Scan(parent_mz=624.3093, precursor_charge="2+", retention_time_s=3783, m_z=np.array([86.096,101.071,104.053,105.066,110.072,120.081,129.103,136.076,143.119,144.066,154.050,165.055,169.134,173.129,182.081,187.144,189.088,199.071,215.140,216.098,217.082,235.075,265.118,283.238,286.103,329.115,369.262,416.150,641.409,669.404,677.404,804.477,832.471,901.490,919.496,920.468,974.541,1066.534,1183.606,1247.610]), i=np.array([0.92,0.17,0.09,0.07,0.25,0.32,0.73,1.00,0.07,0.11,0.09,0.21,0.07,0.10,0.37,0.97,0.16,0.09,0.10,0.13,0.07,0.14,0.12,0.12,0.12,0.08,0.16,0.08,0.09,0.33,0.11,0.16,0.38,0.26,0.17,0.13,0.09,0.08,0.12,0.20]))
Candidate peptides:
* SQLRALYSM[Oxidation]Y (99%)
PTMs: oxidation on M9 | Monoisotopic mass: 1246.6016 Da | Protein: E3 ubiquitin-protein ligase listerin (LTN1, O94822) | Location: 1493-1502 | Order not shown by the fragments: S1-Q2, L3-L6
Annotated peaks: 182.081 y1; 329.115 y2; 416.150 y3; 216.098 b2; 669.404 b6; 832.471 b7; 919.496 b8; 1066.534 b9; 265.118 y2-64; 199.071 b2-17; 901.490 b8-18; 641.409 a6; 804.477 a7; 1247.610 precursor; 235.075 internal SM[Oxidation]; 86.096 Imm-L/I; 101.071 Imm-Q; 104.053 Imm-M; 136.076 Imm-Y

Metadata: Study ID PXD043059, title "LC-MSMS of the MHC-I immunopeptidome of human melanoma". Biological source: Homo sapiens. Sample conditions: extract: MHC class I immunoprecipitated peptides. Protease digestion: not performed. What were the spectra measured on? orbitrap.